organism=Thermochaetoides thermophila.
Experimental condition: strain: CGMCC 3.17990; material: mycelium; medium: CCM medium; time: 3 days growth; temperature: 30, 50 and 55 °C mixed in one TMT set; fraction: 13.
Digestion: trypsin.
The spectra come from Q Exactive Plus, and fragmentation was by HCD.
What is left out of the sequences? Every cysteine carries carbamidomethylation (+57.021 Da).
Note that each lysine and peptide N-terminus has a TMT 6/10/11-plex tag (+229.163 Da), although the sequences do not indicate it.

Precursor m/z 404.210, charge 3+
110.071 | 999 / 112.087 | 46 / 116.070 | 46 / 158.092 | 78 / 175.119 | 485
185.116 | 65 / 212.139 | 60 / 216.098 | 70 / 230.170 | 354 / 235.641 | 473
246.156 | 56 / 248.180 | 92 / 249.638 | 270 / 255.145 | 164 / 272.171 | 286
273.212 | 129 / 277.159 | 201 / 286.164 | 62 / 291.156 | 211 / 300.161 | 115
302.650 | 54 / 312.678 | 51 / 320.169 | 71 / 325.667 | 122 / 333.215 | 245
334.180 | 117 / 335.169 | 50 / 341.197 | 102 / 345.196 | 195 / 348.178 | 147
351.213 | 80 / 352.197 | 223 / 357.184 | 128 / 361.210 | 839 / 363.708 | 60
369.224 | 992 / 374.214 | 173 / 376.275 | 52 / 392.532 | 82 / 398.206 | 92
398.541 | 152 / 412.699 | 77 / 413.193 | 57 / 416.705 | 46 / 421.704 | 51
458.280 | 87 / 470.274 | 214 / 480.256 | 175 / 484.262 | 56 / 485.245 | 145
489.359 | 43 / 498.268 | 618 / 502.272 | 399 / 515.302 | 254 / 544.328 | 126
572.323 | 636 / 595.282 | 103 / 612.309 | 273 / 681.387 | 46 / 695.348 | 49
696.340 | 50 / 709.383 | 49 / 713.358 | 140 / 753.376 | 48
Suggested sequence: MHTNEPPR (99%)
Modified residues: only the fixed ones; Chemical formula: C48[13C]4H84N15[15N]O15S; Explained intensity: 64%; Bonds covered: 7 of 7; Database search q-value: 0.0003; From protein: Uncharacterized protein (CTHT_0011700, G0S0Y7); Position in protein: 86-93; Precursor neutral mass: 1209.608 Da; Residues whose order the peaks leave open: none
Fragment annotation:
110.071 | 999 immonium H / 112.087 | 46 immonium R-NH3 / 116.070 | 46 unassigned / 158.092 | 78 y(1)-NH3 / 175.119 | 485 y(1)
185.116 | 65 y(3)++ / 212.139 | 60 unassigned / 216.098 | 70 TN internal / 230.170 | 354 whole tag / 235.641 | 473 unassigned
246.156 | 56 unassigned / 248.180 | 92 unassigned / 249.638 | 270 b(2)++ / 255.145 | 164 y(2)-NH3 / 272.171 | 286 y(2)
273.212 | 129 unassigned / 277.159 | 201 unassigned / 286.164 | 62 unassigned / 291.156 | 211 b(3)-H2O++ / 300.161 | 115 b(3)++
302.650 | 54 unassigned / 312.678 | 51 unassigned / 320.169 | 71 unassigned / 325.667 | 122 unassigned / 333.215 | 245 a(1)
334.180 | 117 unassigned / 335.169 | 50 unassigned / 341.197 | 102 unassigned / 345.196 | 195 unassigned / 348.178 | 147 b(4)-H2O++
351.213 | 80 y(3)-H2O / 352.197 | 223 y(3)-NH3 / 357.184 | 128 b(4)++ / 361.210 | 839 b(1) / 363.708 | 60 unassigned
369.224 | 992 y(3) / 374.214 | 173 unassigned / 376.275 | 52 unassigned / 392.532 | 82 unassigned / 398.206 | 92 p-H2O+++
398.541 | 152 unassigned / 412.699 | 77 b(5)-H2O++ / 413.193 | 57 b(5)-NH3++ / 416.705 | 46 y(7)-H2O++ / 421.704 | 51 b(5)++
458.280 | 87 unassigned / 470.274 | 214 a(2) / 480.256 | 175 b(2)-H2O / 484.262 | 56 unassigned / 485.245 | 145 unassigned
489.359 | 43 unassigned / 498.268 | 618 b(2) / 502.272 | 399 unassigned / 515.302 | 254 unassigned / 544.328 | 126 unassigned
572.323 | 636 unassigned / 595.282 | 103 y(5)-NH3 / 612.309 | 273 y(5) / 681.387 | 46 unassigned / 695.348 | 49 b(4)-H2O
696.340 | 50 unassigned / 709.383 | 49 unassigned / 713.358 | 140 b(4) / 753.376 | 48 unassigned